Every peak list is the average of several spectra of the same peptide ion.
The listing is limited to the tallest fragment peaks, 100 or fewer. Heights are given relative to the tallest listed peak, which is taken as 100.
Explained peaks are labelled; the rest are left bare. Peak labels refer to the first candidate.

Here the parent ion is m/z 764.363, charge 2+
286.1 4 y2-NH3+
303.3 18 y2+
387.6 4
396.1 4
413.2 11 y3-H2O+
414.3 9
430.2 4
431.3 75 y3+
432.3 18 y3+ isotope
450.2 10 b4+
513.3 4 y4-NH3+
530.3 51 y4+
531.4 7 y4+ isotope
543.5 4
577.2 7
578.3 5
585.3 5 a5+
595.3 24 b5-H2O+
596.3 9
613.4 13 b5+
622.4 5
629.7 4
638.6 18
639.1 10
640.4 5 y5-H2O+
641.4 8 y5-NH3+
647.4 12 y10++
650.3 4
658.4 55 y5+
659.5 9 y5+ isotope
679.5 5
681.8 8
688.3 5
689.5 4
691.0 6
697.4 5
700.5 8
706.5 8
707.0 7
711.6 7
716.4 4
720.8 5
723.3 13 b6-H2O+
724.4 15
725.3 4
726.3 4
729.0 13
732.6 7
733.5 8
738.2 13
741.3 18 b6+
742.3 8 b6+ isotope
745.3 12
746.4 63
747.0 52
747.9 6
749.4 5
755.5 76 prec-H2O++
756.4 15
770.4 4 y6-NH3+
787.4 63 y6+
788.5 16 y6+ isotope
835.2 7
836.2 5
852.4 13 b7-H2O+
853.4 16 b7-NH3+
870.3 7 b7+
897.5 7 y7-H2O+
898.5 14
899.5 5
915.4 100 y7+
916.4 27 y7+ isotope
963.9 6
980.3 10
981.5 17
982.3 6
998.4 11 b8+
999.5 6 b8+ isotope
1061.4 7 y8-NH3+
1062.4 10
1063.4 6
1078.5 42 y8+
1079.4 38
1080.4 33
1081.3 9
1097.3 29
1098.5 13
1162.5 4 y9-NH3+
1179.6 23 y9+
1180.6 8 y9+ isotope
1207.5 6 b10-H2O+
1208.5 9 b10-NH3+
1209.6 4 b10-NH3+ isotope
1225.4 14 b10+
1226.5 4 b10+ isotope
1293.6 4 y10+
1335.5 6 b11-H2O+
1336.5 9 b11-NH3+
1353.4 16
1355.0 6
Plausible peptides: {"FSNTYQEQVQQR": 0.99}
Modifications: none; Chemical formula: C65H98N20O23; Matched intensity: 59%; Bond coverage: 9 of 11; Protein match: Protein sey1 (sey1, Q9UTE0); Location: 725-736; Stretches of unproven order: F1-S2, Q11-R12

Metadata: Sample from Schizosaccharomyces pombe. Fragmentation was done with CID. Fragment tolerance: 0.5 m/z.